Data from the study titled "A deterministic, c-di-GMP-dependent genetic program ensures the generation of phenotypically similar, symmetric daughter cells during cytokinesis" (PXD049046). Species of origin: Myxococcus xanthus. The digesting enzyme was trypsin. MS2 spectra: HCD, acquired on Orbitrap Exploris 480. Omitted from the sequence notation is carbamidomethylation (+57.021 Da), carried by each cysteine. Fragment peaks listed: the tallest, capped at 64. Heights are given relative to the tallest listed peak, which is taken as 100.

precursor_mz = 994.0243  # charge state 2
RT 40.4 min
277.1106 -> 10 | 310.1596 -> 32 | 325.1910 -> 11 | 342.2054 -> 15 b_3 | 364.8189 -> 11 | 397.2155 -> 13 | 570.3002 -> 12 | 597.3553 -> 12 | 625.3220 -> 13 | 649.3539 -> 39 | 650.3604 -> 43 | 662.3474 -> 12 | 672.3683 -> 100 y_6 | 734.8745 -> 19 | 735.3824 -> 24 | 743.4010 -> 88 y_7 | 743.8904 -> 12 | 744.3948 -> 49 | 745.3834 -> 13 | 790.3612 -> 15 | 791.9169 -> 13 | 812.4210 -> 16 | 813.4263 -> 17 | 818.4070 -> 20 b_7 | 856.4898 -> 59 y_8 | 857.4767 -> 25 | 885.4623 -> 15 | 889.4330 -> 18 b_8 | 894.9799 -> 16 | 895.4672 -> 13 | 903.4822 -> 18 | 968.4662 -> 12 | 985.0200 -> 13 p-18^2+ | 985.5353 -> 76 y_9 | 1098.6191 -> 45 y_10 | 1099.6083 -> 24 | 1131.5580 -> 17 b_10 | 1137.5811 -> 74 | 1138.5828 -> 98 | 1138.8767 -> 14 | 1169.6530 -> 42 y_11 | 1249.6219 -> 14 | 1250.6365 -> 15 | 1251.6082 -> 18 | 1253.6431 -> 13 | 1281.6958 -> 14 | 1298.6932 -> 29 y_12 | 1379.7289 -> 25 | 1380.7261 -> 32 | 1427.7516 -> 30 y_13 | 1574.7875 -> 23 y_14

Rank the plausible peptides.
VLEAFEEALELAPSALER
Confidence: 0.99

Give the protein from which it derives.
Stilbene synthase (BHS09_33270, A0AAE6KVF5), residues 290 to 307.

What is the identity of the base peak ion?
m/z 672.3683 = y_6; the last 6 residues (PSALER), charge 1+.

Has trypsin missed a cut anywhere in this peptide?
It has none.